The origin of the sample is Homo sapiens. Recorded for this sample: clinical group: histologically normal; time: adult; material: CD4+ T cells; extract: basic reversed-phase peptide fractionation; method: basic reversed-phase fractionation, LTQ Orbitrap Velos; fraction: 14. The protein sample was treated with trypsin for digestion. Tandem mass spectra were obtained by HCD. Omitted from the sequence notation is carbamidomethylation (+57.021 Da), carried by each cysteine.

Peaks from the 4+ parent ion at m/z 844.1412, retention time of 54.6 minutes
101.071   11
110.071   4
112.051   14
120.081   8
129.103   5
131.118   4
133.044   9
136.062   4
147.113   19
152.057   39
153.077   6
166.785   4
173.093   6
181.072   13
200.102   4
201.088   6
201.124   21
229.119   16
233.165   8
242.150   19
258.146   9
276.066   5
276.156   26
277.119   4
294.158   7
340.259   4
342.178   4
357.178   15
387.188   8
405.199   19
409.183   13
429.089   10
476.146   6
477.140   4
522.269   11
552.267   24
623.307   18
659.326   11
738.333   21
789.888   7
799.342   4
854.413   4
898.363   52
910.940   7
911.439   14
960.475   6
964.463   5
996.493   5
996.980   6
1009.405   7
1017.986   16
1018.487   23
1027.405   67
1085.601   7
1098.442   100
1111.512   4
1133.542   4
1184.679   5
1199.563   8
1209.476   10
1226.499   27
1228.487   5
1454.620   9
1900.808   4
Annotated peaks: 147.11 (y1); 276.16 (y2); 405.20 (y3); 552.27 (y4); 623.31 (y5); 738.33 (y6); 898.36 (y7); 1027.41 (y8); 1098.44 (y9); 1226.50 (y10); 1454.62 (y12); 181.07 (b1); 294.16 (b2); 409.18 (b3); 522.27 (b4); 659.33 (b5); 789.89 (b13^2+); 910.94 (b16^2+); 960.48 (b17^2+); 1017.99 (b18^2+); 129.10 (y1-H2O); 258.15 (y2-H2O); 387.19 (y3-H2O); 1209.48 (y10-NH3); 153.08 (a1); 173.09 (int AE-CO); 200.10 (int QA); 201.09 (int AE); 201.12 (int ID-CO); 229.12 (int ID); 242.15 (int LQ); 276.07 (int CD); 277.12 (int FE); 342.18 (int GNAV); 357.18 (int DLQ); 476.15 (int AECD); 101.07 (immonium Q); 110.07 (immonium H); 120.08 (immonium F); 133.04 (immonium C(cam)); 911.44 (b16^2+ iso1); 1018.49 (b18^2+ iso1)
Best match: [Carbamyl]-HIDIHPENTHILDGNAVDLQAECDAFEEK
Probability: 99%
Alternatives: -
Modifications: carbamylation on the N-terminus | Chemical formula: C143H217N41O52S | Intensity explained: 81% | Backbone bonds with an ion: 19 of 28 | Source protein: Glucosamine-6-phosphate deaminase 1 (GNPDA1, P46926) | Observed mass: 3372.536 Da | Residues whose order the peaks leave open: P6-D13, G14-A16